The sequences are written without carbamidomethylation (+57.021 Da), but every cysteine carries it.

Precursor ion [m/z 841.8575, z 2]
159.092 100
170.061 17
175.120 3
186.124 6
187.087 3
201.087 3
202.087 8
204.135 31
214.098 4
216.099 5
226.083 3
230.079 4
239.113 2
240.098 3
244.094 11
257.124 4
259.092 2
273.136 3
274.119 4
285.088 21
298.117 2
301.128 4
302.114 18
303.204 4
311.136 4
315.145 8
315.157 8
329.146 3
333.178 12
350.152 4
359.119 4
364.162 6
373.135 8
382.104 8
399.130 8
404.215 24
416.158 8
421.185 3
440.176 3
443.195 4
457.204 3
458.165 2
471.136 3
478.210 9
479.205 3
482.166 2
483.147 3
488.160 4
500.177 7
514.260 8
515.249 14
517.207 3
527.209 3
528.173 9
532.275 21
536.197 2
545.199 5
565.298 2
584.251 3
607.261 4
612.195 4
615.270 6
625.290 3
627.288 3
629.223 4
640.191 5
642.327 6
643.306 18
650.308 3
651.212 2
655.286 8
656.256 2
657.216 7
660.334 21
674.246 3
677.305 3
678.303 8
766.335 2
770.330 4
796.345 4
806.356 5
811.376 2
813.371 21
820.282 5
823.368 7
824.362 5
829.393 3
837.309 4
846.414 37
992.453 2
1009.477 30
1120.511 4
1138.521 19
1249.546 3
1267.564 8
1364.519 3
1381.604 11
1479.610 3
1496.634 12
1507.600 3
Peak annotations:
159.09  immonium W
186.12  y2-H2O
201.09  internal AE
204.14  y2
216.10  internal NE-CO
226.08  internal NE-H2O
230.08  internal DN
244.09  internal NE
257.12  internal QQ
259.09  internal EE
274.12  a2
302.11  b2
311.14  internal QAE-H2O
315.15  internal WQ
329.15  internal QAE
333.18  y3
350.15  internal YW
359.12  internal DNE
373.14  internal NEE
399.13  b3-NH3
404.22  y4
416.16  b3
457.20  internal QQAE
478.21  internal YWQ
488.16  internal DNEE
514.26  y5-H2O
515.25  y5-NH3
517.21  a4
528.17  b4-NH3
532.28  y5
536.20  internal NEEY
545.20  b4
642.33  y6-H2O
643.31  y6-NH3
657.22  b5-NH3
660.33  y6
674.25  b5
820.28  b6-NH3
829.39  y7-NH3
837.31  b6
846.41  y7
992.45  y8-NH3
1009.48  y8
1120.51  y9-H2O
1138.52  y9
1249.55  y10-H2O
1267.56  y10
1381.60  y11
1496.63  y12
Matches: {"WDNEEYWQQAEGK": 0.99}
PTMs: none; Molecular formula: C75H99N19O26; Error: -0.2 ppm; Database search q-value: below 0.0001; Neutral mass: 1681.700 Da

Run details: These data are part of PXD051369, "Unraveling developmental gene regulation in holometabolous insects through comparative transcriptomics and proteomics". Species of origin: Bombyx mori. Sample details: material: whole animal; time: pupa, day 3 post-pupation; stage: pupa. Cleaved with trypsin. MS/MS on Orbitrap Exploris 480, fragmentation by HCD.